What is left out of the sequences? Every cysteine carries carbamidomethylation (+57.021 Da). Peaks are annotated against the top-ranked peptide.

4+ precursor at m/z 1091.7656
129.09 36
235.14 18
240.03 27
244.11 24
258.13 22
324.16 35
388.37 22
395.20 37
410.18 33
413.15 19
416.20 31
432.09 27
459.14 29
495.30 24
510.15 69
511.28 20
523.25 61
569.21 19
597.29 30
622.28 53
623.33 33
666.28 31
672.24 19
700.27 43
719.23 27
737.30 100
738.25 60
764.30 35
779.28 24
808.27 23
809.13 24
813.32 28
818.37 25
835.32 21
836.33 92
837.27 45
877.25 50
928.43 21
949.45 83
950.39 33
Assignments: y3 = 388.37, y7 = 764.30, y8 = 877.25, y15^2 = 835.32, b4 = 410.18, b5 = 523.25, b6 = 622.28, b7 = 737.30, b8 = 836.33, b9 = 949.45, b13^2 = 672.24, y1-18 = 129.09, y2-17 = 258.13, b7-18 = 719.23, b8-18 = 818.37, a5 = 495.30, b7+i = 738.25, b8+i = 837.27, b9+i = 950.39
Top candidate: HSNALVDVLPPEADSSIMM(ox)LTSDQKPDVMYADIGGM(ox)DIQK
Chance of being right: 0.30
Other contenders: HSNALVDVLPPEADSSIMMLTSDQKPDVM(ox)YADIGGM(ox)DIQK [0.30]; HSNALVDVLPPEADSSIM(ox)MLTSDQKPDVMYADIGGM(ox)DIQK [0.25]

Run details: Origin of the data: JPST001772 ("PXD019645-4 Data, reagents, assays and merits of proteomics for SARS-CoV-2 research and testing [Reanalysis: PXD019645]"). Peptides were produced with trypsin as the protease. Tandem mass spectra were obtained on Orbitrap Fusion Lumos. The fragment scans are low resolution (about ±0.5 m/z).